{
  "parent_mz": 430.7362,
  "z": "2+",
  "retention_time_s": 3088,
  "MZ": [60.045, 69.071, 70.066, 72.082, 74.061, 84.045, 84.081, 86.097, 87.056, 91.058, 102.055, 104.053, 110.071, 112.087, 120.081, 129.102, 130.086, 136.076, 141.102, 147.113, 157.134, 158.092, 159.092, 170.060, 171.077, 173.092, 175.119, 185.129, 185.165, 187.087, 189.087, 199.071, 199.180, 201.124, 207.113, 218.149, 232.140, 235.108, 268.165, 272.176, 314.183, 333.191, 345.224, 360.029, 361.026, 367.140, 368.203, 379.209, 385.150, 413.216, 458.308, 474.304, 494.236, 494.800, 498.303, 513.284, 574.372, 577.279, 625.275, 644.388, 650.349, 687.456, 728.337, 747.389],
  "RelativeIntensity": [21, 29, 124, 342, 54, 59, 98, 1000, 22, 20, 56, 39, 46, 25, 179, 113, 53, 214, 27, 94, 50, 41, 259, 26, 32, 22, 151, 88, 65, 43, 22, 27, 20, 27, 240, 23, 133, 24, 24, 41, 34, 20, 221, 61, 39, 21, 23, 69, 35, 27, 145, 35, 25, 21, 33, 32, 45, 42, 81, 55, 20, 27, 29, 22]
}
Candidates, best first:
  ESWILGR - secure, 99%
Modifications: none; Chemical formula: C39H61N11O11; Share of listed intensity explained: 44%; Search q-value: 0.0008; Taxon: Myxococcus xanthus; Observed mass: 859.458 Da
Annotation: [(86.097, "imm L/I"), (159.092, "imm W"), (345.224, "y(3)"), (175.119, "y(1)"), (458.308, "y(4)"), (232.140, "y(2)"), (84.045, "imm E-H2O"), (102.055, "a(1)"), (644.388, "y(5)"), (158.092, "y(1)-NH3"), (385.150, "b(3)-H2O"), (314.183, "y(5)-NH3 2+"), (199.071, "b(2)-H2O"), (112.087, "imm R-NH3"), (189.087, "a(2)"), (60.045, "imm S")]

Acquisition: Sample origin: Myxococcus xanthus DK 1622. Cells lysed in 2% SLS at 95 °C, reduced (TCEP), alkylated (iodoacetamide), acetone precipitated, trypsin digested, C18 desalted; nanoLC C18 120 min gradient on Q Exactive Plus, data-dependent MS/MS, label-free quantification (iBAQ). Recorded for this sample: strain: DK1622 derivative. Proteolysis was carried out with trypsin.